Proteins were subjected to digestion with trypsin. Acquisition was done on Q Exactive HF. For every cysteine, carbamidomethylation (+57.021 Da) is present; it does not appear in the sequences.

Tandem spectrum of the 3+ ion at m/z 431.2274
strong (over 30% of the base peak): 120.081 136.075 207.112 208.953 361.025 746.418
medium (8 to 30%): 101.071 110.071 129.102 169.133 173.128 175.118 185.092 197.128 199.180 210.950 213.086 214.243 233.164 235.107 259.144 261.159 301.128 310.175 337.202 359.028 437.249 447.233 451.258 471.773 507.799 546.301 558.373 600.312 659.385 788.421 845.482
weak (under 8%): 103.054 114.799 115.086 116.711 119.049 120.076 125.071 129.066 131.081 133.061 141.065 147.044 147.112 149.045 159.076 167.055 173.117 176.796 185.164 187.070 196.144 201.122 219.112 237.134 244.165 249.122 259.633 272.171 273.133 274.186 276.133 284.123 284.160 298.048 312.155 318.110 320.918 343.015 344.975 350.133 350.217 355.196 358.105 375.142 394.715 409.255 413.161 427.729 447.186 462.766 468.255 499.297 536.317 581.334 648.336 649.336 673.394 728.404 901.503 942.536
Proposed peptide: YADPVSLVHYK
Confidence: secure, 99%
Formula: C61H90N14O17
Monoisotopic mass: 1290.6608 Da
Precursor error: -0.4 ppm
Matched intensity: 34%
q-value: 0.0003
Measured neutral mass: 1290.660 Da
Fragment matches: 110.071 Imm-H, 129.102 y1-H2O, 136.075 Imm-Y, 147.112 y1, 207.112 a2, 235.107 b2, 284.123 int. ADP, 284.160 int. PVS, 310.175 y2, 312.155 int. DPV, 350.133 b3, 350.217 int. LVH, 437.249 int. SLVH, 447.186 b4, 447.233 y3, 462.766 y8-H2O²⁺, 471.773 y8²⁺, 546.301 y4, 659.385 y5, 728.404 y6-H2O, 746.418 y6, 845.482 y7, 942.536 y8